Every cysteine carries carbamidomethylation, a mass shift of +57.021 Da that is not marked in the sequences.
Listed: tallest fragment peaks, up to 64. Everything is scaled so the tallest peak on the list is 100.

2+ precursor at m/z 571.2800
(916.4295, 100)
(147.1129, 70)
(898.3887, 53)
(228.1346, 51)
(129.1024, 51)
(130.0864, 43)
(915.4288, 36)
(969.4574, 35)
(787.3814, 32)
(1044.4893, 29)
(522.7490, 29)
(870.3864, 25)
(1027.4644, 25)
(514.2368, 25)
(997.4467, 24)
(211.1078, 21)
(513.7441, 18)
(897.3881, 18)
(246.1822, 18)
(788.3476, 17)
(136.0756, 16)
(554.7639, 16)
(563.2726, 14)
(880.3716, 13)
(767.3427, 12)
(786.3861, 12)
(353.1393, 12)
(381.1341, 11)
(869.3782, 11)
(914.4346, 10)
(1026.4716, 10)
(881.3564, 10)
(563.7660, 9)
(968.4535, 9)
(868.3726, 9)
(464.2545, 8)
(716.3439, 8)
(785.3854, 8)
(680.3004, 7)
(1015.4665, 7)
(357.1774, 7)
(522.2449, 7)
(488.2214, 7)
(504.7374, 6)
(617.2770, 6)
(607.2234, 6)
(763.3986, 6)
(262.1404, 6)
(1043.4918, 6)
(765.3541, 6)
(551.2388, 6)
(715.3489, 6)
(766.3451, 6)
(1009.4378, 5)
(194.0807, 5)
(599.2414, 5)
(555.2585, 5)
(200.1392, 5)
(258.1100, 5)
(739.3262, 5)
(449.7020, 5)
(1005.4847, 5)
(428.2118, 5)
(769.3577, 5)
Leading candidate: VQEAVESMVK and a sodium ion in place of a proton (+21.982 Da), position not fixed by the fragments
Est. probability: 0.90
Taxon: Homo sapiens; Neutral mass: 1140.545 Da
Labelled peaks:
y1: 147.11
b2: 228.13
y1-H2O: 129.10
y1-NH3: 130.09
b2-NH3: 211.11
y2: 246.18
y8: 914.43
y4: 464.25
y7: 785.39
b3: 357.18
a2: 200.14
b4: 428.21

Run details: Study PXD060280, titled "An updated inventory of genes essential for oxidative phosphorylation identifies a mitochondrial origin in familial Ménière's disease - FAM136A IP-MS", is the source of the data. Sampled organism(s): Homo sapiens. Digestion was done with trypsin. Fragmentation by HCD; spectra measured on Orbitrap Exploris 480.